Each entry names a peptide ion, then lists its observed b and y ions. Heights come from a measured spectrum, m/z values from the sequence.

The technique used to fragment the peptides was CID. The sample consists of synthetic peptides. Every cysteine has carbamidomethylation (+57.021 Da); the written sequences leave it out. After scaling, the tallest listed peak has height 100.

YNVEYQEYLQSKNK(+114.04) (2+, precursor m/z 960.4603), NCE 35
278.1135 ... 12 <b2>
375.1987 ... 41 <y2>
377.1819 ... 14 <b3>
503.2936 ... 33 <y3>
506.2245 ... 20 <b4>
590.3256 ... 100 <y4>
626.3200 ... 2 <y9++>
669.2878 ... 16 <b5>
707.8517 ... 12 <y10++>
718.3842 ... 45 <y5>
772.3730 ... 18 <y11++>
773.3646 ... 2 <b12++>
797.3464 ... 20 <b6>
821.9072 ... 44 <y12++>
830.3861 ... 3 <b13++>
831.4683 ... 92 <y6>
878.9286 ... 11 <y13++>
926.3890 ... 31 <b7>
994.5316 ... 80 <y7>
1089.4524 ... 34 <b8>
1123.5742 ... 72 <y8>
1202.5364 ... 42 <b9>
1251.6328 ... 53 <y9>
1330.5950 ... 39 <b10>
1414.6962 ... 77 <y10>
1417.6271 ... 14 <b11>
1543.7388 ... 30 <y11>
1545.7220 ... 18 <b12>
1642.8071 ... 13 <y12>
1659.7649 ... 30 <b13>

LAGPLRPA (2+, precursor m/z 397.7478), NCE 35
185.1284 ... 35 <b2>
187.1077 ... 5 <y2>
242.1499 ... 9 <b3>
277.1765 ... 9 <y5++>
305.6872 ... 60 <y6++>
339.2027 ... 1 <b4>
341.2057 ... 6 <y7++>
343.2088 ... 5 <y3>
353.2239 ... 4 <b7++>
452.2867 ... 2 <b5>
456.2929 ... 2 <y4>
553.3456 ... 15 <y5>
608.3879 ... 9 <b6>
610.3671 ... 100 <y6>
681.4042 ... 9 <y7>

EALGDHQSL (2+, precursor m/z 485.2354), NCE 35
201.0870 ... 21 <b2>
219.1339 ... 12 <y2>
300.1428 ... 3 <y5++>
314.1711 ... 10 <b3>
328.6536 ... 7 <y6++>
347.1925 ... 3 <y3>
371.1925 ... 3 <b4>
376.1721 ... 12 <b7++>
385.1956 ... 66 <y7++>
419.6881 ... 100 <b8++>
420.7141 ... 21 <y8++>
599.2784 ... 12 <y5>
623.2784 ... 2 <b6>
656.2998 ... 74 <y6>
751.3369 ... 5 <b7>
769.3839 ... 28 <y7>
838.3690 ... 47 <b8>

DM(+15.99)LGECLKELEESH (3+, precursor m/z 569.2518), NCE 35
243.1088 ... 4 <y2>
263.0696 ... 22 <b2>
372.1514 ... 4 <y3>
376.1537 ... 9 <b3>
433.1751 ... 2 <b4>
436.2114 ... 6 <y7++>
482.2173 ... 3 <b8++>
492.7535 ... 2 <y8++>
501.1940 ... 12 <y4>
546.7386 ... 6 <b9++>
572.7688 ... 2 <y9++>
603.2807 ... 5 <b10++>
614.2780 ... 6 <y5>
637.2901 ... 10 <y10++>
665.8008 ... 81 <y11++>
667.8019 ... 5 <b11++>
722.2484 ... 100 <b6>
732.3232 ... 3 <b12++>
743.3206 ... 6 <y6>
775.8393 ... 3 <b13++>
795.8605 ... 1 <y13++>
835.3325 ... 4 <b7>
871.4156 ... 1 <y7>
1092.4700 ... 1 <b9>

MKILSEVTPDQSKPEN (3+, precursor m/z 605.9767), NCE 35
287.1751 ... 1 <b5++>
351.6745 ... 4 <y6++>
359.1561 ... 11 <y3>
451.7544 ... 10 <b8++>
457.7143 ... 100 <y8++>
486.3109 ... 1 <b4>
487.2511 ... 8 <y4>
500.2808 ... 4 <b9++>
508.2382 ... 2 <y9++>
557.7724 ... 16 <y10++>
573.3429 ... 5 <b5>
574.2831 ... 17 <y5>
621.8235 ... 6 <b11++>
665.3396 ... 6 <b12++>
665.8097 ... 5 <y12++>
702.3417 ... 9 <y6>
729.3871 ... 11 <b13++>
777.9135 ... 1 <b14++>
801.4539 ... 1 <b7>
817.3687 ... 4 <y7>
842.4348 ... 17 <b15++>
902.5016 ... 45 <b8>
914.4214 ... 9 <y8>
1114.5375 ... 2 <y10>

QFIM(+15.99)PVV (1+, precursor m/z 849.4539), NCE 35
276.1343 ... 3 <b2>
314.2074 ... 29 <y3>
389.2183 ... 8 <b3>
461.2428 ... 29 <y4>
536.2537 ... 64 <b4>
574.3269 ... 14 <y5>
633.3065 ... 9 <b5>
721.3953 ... 2 <y6>
732.3749 ... 100 <b6>

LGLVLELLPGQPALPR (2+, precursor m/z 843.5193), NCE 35
272.1717 ... 5 <y2>
383.2653 ... 2 <b4>
385.2558 ... 2 <y3>
496.3493 ... 4 <b5>
553.3456 ... 18 <y5>
625.3920 ... 8 <b6>
681.4042 ... 2 <y6>
701.9245 ... 1 <y13++>
738.4257 ... 30 <y7>
758.4665 ... 2 <y14++>
786.9772 ... 2 <y15++>
835.4785 ... 100 <y8>
851.5601 ... 9 <b8>
948.6129 ... 18 <b9>
1061.6466 ... 9 <y10>
1133.6929 ... 12 <b11>
1190.6892 ... 8 <y11>
1301.7827 ... 2 <b13>
1303.7732 ... 3 <y12>
1414.8668 ... 8 <b14>

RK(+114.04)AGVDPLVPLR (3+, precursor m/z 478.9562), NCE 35
175.1190 ... 2 <y1>
193.1315 ... 1 <y3++>
200.1268 ... 1 <b2++>
242.6657 ... 2 <y4++>
299.2078 ... 4 <y5++>
313.6903 ... 7 <b5++>
347.7342 ... 100 <y6++>
371.2037 ... 43 <b6++>
385.2558 ... 47 <y3>
399.2463 ... 2 <b2>
405.2476 ... 22 <y7++>
419.7301 ... 9 <b7++>
454.7818 ... 2 <y8++>
470.2834 ... 9 <b3>
484.3242 ... 15 <y4>
525.8063 ... 58 <b9++>
527.3049 ... 5 <b4>
597.4083 ... 8 <y5>
626.3733 ... 16 <b5>
639.8801 ... 1 <y11++>
694.4610 ... 27 <y6>
741.4002 ... 39 <b6>
809.4880 ... 5 <y7>

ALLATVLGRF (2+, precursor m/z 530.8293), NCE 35
166.0863 ... 33 <y1>
185.1284 ... 7 <b2>
298.2125 ... 9 <b3>
322.1874 ... 7 <y2>
346.7081 ... 2 <y6++>
369.2496 ... 9 <b4>
379.2088 ... 52 <y3>
382.2267 ... 1 <y7++>
438.7687 ... 8 <y8++>
448.2898 ... 100 <b9++>
470.2973 ... 11 <b5>
492.2929 ... 39 <y4>
495.3108 ... 17 <y9++>
569.3657 ... 23 <b6>
591.3613 ... 9 <y5>
682.4498 ... 30 <b7>
692.4090 ... 15 <y6>
739.4713 ... 6 <b8>
763.4461 ... 13 <y7>
876.5302 ... 10 <y8>
895.5724 ... 72 <b9>

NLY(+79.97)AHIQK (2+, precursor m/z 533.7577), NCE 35
228.1343 ... 16 <b2>
275.1714 ... 3 <y2>
388.2554 ... 5 <y3>
420.1942 ... 12 <y6++>
471.1639 ... 10 <b3>
476.7362 ... 20 <y7++>
525.3143 ... 70 <y4>
542.2010 ... 2 <b4>
596.3515 ... 30 <y5>
679.2599 ... 5 <b5>
792.3440 ... 8 <b6>
839.3811 ... 100 <y6>
920.4026 ... 7 <b7>
952.4652 ... 1 <y7>

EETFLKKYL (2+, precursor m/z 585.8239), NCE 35
259.0925 ... 8 <b2>
295.1652 ... 33 <y2>
360.1401 ... 5 <b3>
374.6974 ... 2 <b6++>
406.2574 ... 10 <y6++>
423.2602 ... 26 <y3>
438.7449 ... 4 <b7++>
456.7813 ... 100 <y7++>
507.2086 ... 9 <b4>
520.2766 ... 97 <b8++>
521.3026 ... 47 <y8++>
551.3552 ... 39 <y4>
620.2926 ... 9 <b5>
664.4392 ... 30 <y5>
748.3876 ... 4 <b6>
811.5076 ... 26 <y6>
876.4825 ... 44 <b7>
912.5553 ... 29 <y7>
1039.5459 ... 7 <b8>

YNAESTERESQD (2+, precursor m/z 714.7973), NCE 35
262.1034 ... 8 <y2>
278.1135 ... 23 <b2>
349.1354 ... 19 <y3>
432.6883 ... 6 <y7++>
478.1780 ... 22 <y4>
540.7333 ... 5 <b9++>
565.2253 ... 6 <b5>
576.2442 ... 11 <y10++>
584.2493 ... 7 <b10++>
633.2656 ... 4 <y11++>
634.2791 ... 32 <y5>
648.2786 ... 100 <b11++>
666.2729 ... 4 <b6>
763.3217 ... 15 <y6>
795.3156 ... 4 <b7>
864.3694 ... 25 <y7>
951.4014 ... 85 <y8>
1080.4440 ... 56 <y9>
1151.4811 ... 45 <y10>
1167.4912 ... 32 <b10>
1265.5240 ... 2 <y11>

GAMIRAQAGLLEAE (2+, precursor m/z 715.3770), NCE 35
219.0975 ... 5 <y2>
348.1401 ... 7 <y3>
373.1904 ... 1 <b4>
461.2242 ... 18 <y4>
485.2686 ... 8 <b10++>
529.2915 ... 16 <b5>
541.8106 ... 19 <b11++>
574.3083 ... 5 <y5>
585.8275 ... 25 <y11++>
600.3286 ... 8 <b6>
606.3319 ... 49 <b12++>
631.3297 ... 19 <y6>
641.8505 ... 100 <b13++>
651.3477 ... 6 <y12++>
686.8663 ... 7 <y13++>
702.3668 ... 17 <y7>
728.3872 ... 24 <b7>
799.4243 ... 32 <b8>
830.4254 ... 4 <y8>
856.4458 ... 7 <b9>
901.4625 ... 12 <y9>
969.5298 ... 57 <b10>
1057.5636 ... 7 <y10>
1082.6139 ... 42 <b11>
1170.6477 ... 4 <y11>
1211.6565 ... 18 <b12>
1282.6936 ... 2 <b13>

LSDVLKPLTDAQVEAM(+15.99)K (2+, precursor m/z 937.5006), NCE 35
294.1482 ... 1 <y2>
316.1503 ... 4 <b3>
365.1853 ... 4 <y3>
415.2187 ... 12 <b4>
494.2279 ... 4 <y4>
528.3028 ... 19 <b5>
577.3268 ... 2 <b11++>
593.2963 ... 5 <y5>
641.3561 ... 4 <b12++>
656.3978 ... 6 <b6>
673.8528 ... 5 <y12++>
690.8903 ... 1 <b13++>
721.3549 ... 2 <y6>
730.3949 ... 2 <y13++>
753.4505 ... 2 <b7>
755.4116 ... 2 <b14++>
779.9291 ... 7 <y14++>
790.9302 ... 2 <b15++>
792.3920 ... 12 <y7>
837.4426 ... 6 <y15++>
864.4478 ... 2 <b16++>
866.5346 ... 4 <b8>
880.9586 ... 5 <y16++>
907.4189 ... 11 <y8>
967.5823 ... 4 <b9>
1008.4666 ... 6 <y9>
1082.6093 ... 11 <b10>
1121.5507 ... 2 <y10>
1153.6464 ... 2 <b11>
1218.6035 ... 100 <y11>
1281.7048 ... 4 <b12>
1346.6985 ... 14 <y12>
1380.7733 ... 7 <b13>
1459.7825 ... 2 <y13>
1509.8159 ... 7 <b14>
1580.8530 ... 5 <b15>